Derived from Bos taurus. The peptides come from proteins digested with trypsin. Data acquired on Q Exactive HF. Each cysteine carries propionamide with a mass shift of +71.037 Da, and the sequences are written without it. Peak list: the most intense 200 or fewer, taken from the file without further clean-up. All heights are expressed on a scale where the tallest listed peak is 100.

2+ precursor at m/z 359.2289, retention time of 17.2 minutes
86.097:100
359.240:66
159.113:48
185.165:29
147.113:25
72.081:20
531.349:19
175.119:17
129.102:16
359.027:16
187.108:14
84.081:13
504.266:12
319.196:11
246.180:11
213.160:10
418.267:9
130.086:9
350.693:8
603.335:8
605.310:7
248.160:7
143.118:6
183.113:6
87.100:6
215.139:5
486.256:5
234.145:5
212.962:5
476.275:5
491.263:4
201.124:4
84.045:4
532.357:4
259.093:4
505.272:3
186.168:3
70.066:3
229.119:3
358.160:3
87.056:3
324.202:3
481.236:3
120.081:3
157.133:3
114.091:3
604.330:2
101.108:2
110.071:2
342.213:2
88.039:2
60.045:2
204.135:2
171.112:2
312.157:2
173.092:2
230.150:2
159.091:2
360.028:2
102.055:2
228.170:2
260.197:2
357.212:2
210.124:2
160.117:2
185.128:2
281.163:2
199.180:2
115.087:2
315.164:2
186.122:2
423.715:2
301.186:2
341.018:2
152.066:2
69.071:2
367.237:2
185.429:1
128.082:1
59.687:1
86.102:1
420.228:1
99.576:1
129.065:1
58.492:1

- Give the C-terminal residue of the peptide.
  K, that is, lysine.

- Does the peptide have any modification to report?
  None.

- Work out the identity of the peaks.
  147.113 = y1; 248.160 = y2; 319.196 = y3; 418.267 = y4; 531.349 = y5; 187.108 = b2; 129.102 = y1-H2O; 130.086 = y1-NH3; 230.150 = y2-H2O; 301.186 = y3-H2O; 201.124 = y4-NH3++; 60.045 = a1; 159.113 = a2; 143.118 = int VA-CO; 171.112 = int VA; 173.092 = int AT; 185.165 = int VI-CO; 213.160 = int VI; 72.081 = immonium V; 84.081 = immonium K-NH3; 86.097 = immonium L/I; 101.108 = immonium K; 87.100 = immonium L/I M+1; 160.117 = a2 M+1; 186.168 = int VI-CO M+1; 532.357 = y5 M+1

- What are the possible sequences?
  SVIVATK (secure)

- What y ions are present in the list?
  y1, y2, y3, y4 and y5.

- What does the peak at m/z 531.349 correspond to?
  m/z 531.349 represents y5, namely the last 5 residues (IVATK), charge 1+.

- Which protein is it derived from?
  Lipopolysaccharide-responsive and beige-like anchor protein (LRBA, A0A3Q1MGD3), residues 1726 to 1732.

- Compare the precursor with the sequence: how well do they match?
  Theory gives m/z 359.2289; the error is then 0.0 ppm.